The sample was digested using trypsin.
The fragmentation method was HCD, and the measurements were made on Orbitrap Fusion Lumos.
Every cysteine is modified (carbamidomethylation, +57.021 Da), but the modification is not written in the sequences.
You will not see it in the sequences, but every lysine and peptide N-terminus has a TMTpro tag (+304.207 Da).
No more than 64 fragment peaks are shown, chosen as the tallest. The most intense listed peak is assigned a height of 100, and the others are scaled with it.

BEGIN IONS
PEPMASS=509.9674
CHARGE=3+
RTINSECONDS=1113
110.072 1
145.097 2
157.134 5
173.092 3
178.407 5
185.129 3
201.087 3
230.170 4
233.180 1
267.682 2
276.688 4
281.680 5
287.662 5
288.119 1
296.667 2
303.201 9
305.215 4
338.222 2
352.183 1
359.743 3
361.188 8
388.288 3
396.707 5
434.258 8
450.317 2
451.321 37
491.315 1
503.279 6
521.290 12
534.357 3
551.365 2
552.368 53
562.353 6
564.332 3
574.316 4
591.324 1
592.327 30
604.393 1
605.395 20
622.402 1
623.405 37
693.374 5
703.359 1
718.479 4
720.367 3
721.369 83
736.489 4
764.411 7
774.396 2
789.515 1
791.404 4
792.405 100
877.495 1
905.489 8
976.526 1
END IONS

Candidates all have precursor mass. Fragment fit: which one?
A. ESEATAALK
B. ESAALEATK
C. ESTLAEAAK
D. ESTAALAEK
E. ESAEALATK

(E)

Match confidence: confident
What each peak is: 451.321 y1, 552.368 y2, 276.688 y2++, 623.405 y3, 736.489 y4, 434.258 b1, 521.290 b2, 592.327 b3, 721.369 b4, 792.405 b5, 905.489 b6, 976.526 b7, 534.357 y2-H2O, 267.682 y2-H2O++, 605.395 y3-H2O, 303.201 y3-H2O++, 718.479 y4-H2O, 359.743 y4-H2O++, 789.515 y5-H2O, 503.279 b2-H2O, 574.316 b3-H2O, 703.359 b4-H2O, 774.396 b5-H2O, 564.332 a3, 693.374 a4, 764.411 a5, 877.495 a6, 145.097 internal AT-CO, 157.134 internal AL-CO, 173.092 internal AT, 185.129 internal AL, 201.087 internal AE, 288.119 internal SAE, 305.215 intact tag